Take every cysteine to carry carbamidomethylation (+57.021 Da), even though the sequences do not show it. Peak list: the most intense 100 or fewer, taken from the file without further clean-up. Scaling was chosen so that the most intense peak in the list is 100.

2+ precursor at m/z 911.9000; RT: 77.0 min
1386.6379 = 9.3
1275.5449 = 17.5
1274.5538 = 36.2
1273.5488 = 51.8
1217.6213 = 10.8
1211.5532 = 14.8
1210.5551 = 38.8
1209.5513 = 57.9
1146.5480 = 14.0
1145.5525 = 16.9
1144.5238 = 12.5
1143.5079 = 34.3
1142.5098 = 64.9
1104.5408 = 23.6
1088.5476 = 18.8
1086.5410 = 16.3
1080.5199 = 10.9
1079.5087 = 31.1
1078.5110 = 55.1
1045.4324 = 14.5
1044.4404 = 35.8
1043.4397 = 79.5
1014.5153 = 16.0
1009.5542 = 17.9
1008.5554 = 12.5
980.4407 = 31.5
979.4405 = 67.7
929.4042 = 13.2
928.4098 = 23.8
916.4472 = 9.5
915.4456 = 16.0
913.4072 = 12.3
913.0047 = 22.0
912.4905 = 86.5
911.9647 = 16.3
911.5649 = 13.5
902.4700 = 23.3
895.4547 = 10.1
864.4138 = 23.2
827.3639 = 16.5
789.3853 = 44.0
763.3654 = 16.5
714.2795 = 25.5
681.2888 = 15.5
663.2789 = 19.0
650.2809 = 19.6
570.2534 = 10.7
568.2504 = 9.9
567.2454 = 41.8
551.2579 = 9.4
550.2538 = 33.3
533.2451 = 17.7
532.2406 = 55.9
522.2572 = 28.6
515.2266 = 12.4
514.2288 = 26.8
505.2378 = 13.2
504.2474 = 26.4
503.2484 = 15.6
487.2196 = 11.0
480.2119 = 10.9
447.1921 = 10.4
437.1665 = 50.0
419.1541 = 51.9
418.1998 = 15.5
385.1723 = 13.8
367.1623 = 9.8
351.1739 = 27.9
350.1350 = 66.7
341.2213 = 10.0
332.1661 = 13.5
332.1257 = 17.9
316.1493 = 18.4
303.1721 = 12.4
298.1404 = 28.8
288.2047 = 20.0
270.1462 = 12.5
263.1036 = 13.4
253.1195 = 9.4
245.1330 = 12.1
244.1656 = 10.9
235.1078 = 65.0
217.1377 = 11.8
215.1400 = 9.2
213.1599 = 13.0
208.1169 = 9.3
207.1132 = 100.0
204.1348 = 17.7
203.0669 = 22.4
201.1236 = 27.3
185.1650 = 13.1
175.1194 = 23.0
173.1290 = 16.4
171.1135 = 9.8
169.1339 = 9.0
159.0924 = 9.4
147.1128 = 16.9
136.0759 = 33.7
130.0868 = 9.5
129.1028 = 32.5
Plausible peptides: {"SFDSLMVDTLM[Oxidation]SEM[Oxidation]GK": 0.99}
Mods: oxidation on M11 and oxidation on M14; Calculated mass: 1821.7835 Da; Share of listed intensity explained: 68%; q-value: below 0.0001; Protein's organism: Ectocarpus siliculosus; Observed mass: 1821.785 Da; Residues whose order the peaks leave open: S1-F2
Identified fragments:
| m/z | ion |
|---|---|
| 207.1132 | a2 |
| 1043.4397 | y9 |
| 979.4405 | y9-CH4SO |
| 350.1350 | b3 |
| 235.1078 | b2 |
| 1142.5098 | y10 |
| 1209.5513 | y11-CH4SO |
| 532.2406 | b5-H2O |
| 1078.5110 | y10-CH4SO |
| 419.1541 | b4-H2O |
| 1273.5488 | y11 |
| 437.1665 | b4 |
| 567.2454 | y5 |
| 1210.5551 | y11-CH4SO 13C |
| 1274.5538 | y11 13C |
| 1044.4404 | y9 13C |
| 1143.5079 | y10 13C |
| 550.2538 | b5 |
| 129.1028 | y1-H2O |
| 980.4407 | y9-CH4SO 13C |
| 1079.5087 | y10-CH4SO 13C |
| 298.1404 | int. DSL-H2O |
| 522.2572 | a5 |
| 351.1739 | y3 |
| 201.1236 | int. SL |
| 714.2795 | y6 |
| 928.4098 | y8 |
| 864.4138 | y8-CH4SO |
| 203.0669 | int. DS |
| 650.2809 | y6-CH4SO |
| 663.2789 | b6-H2O |
| 316.1493 | int. DSL |
| 332.1257 | b3-H2O |
| 204.1348 | y2 |
| 533.2451 | b5-H2O 13C |
| 147.1128 | y1 |
| 827.3639 | y7 |
| 763.3654 | y7-CH4SO |
| 173.1290 | int. SL-CO |
| 503.2484 | y5-CH4SO |
| 681.2888 | b6 |
| 1211.5532 | y11-CH4SO 13C2 |
| 332.1661 | int. SLM |
| 263.1036 | int. FD |
| 245.1330 | int. LM |
| 217.1377 | int. LM-CO |
| 1080.5199 | y10-CH4SO 13C2 |
| 480.2119 | y4 |
| 447.1921 | int. DSLM |
| 568.2504 | y5 13C |
| 130.0868 | y1-NH3 |
| 551.2579 | b5 13C |
| 208.1169 | a2 13C |
| 1386.6379 | y12 |
| 215.1400 | int. TL |

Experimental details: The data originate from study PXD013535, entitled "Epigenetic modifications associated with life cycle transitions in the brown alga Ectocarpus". The origin of the sample is Ectocarpus siliculosus. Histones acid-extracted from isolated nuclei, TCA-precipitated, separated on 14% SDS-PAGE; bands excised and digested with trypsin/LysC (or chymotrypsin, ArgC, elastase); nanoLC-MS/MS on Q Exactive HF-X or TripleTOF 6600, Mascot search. Recorded for this sample: strain: Ec32; material: histones from isolated nuclei; extract: acid-extracted histones, SDS-PAGE gel band, protease digest. Cleaved with trypsin. Mass spectrometer Q Exactive HF-X, fragmentation HCD.